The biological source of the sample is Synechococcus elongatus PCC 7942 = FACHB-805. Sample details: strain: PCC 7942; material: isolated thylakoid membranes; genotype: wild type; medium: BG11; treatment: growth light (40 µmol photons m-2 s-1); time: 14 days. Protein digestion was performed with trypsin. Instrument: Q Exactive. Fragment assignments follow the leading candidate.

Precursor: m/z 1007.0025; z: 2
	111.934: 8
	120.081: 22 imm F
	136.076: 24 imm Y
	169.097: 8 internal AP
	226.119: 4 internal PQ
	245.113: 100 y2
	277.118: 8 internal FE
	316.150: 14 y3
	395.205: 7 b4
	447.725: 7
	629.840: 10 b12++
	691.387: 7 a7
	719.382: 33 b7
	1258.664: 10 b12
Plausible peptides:
#1 IGSHPQVPTLLDYFEAPE [0.90]
Modifications: none
Elemental formula: C93H137N21O29
Matched intensity: 94%
Backbone bonds with an ion: 5 of 17
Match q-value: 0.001
Observed mass: 2011.990 Da
Cleavage: one end was not made by the enzyme
Residues whose order the peaks leave open: I1-H4, P5-V7, P8-D12, Y13-E15, P17-E18